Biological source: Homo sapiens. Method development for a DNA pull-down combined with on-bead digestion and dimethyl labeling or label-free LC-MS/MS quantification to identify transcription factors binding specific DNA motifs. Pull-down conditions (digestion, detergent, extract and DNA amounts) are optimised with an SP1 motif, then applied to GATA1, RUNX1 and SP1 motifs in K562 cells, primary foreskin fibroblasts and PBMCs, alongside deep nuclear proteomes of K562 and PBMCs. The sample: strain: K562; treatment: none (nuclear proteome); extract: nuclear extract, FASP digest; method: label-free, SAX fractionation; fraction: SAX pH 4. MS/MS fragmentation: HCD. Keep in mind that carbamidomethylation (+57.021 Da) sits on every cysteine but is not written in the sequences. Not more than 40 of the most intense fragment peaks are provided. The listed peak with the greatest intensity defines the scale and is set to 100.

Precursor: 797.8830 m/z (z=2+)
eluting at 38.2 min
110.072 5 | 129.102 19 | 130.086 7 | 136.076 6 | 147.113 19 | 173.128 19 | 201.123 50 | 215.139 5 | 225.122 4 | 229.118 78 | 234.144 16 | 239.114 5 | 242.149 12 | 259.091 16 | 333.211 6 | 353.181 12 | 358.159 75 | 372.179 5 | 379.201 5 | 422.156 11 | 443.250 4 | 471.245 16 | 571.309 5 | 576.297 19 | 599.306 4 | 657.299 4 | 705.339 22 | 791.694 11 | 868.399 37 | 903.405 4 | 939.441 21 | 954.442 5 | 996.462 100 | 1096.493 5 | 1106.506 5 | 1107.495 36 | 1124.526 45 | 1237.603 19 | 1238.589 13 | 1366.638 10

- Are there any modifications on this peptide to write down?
  No, none to report.

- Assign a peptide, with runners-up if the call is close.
  VEELQGAYENEVSK
Confidence: 99%

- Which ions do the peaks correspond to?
  147.11	y(1)
234.14	y(2)
333.21	y(3)
576.30	y(5)
705.34	y(6)
868.40	y(7)
939.44	y(8)
996.46	y(9)
1124.53	y(10)
1237.60	y(11)
1366.64	y(12)
229.12	b(2)
358.16	b(3)
471.25	b(4)
599.31	b(5)
129.10	y(1)-H2O
130.09	y(1)-NH3
1106.51	y(10)-H2O
1107.50	y(10)-NH3
201.12	a(2)
443.25	a(4)
571.31	a(5)
242.15	int. LQ
259.09	int. EE
136.08	Imm-Y

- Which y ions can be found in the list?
  y1, y2, y3, y5, y6, y7, y8, y9, y10, y11 and y12.